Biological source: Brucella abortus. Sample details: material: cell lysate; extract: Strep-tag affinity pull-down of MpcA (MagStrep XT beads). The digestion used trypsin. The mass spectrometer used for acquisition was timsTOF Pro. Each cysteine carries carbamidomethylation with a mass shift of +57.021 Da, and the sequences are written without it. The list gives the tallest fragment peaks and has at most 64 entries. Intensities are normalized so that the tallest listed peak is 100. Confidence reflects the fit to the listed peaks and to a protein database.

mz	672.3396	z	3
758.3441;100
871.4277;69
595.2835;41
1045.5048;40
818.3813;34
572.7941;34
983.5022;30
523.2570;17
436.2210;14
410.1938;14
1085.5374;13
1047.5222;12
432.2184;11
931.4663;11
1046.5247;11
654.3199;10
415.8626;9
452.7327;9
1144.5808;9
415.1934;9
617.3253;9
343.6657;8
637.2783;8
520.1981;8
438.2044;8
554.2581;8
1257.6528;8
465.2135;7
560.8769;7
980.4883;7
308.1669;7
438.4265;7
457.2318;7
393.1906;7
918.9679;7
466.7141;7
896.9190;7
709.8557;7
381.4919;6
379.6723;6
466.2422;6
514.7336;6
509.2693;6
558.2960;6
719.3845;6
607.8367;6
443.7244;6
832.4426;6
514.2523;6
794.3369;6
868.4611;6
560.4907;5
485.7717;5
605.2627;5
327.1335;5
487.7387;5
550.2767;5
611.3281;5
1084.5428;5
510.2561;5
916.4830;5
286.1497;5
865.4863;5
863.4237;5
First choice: SPHAVPNDLNVIYYEQR
Estimated probability: 0.99
Precursor mass error: +3.0 ppm
Share of listed intensity explained: 60%
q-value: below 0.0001
Protein match: Oxidoreductase, FMN-binding (BruAb2_0331, Q579C2)
Taxon: Brucella abortus
Matched peaks: 286.1497 (y2-17) | 327.1335 (int(YY)) | 343.6657 (b7-17^2+) | 379.6723 (y5^2+) | 393.1906 (b4) | 415.1934 (y3-17) | 432.2184 (y3) | 436.2210 (y6^2+) | 457.2318 (b9-18^2+) | 466.2422 (b9^2+) | 514.2523 (b10-18^2+) | 514.7336 (b10-17^2+) | 523.2570 (b10^2+) | 554.2581 (int(PNDLN)) | 572.7941 (b11^2+) | 595.2835 (y4) | 758.3441 (y5) | 818.3813 (b8) | 871.4277 (y6) | 931.4663 (b9) | 1045.5048 (b10) | 1084.5428 (y8) | 1144.5808 (b11) | 1257.6528 (b12)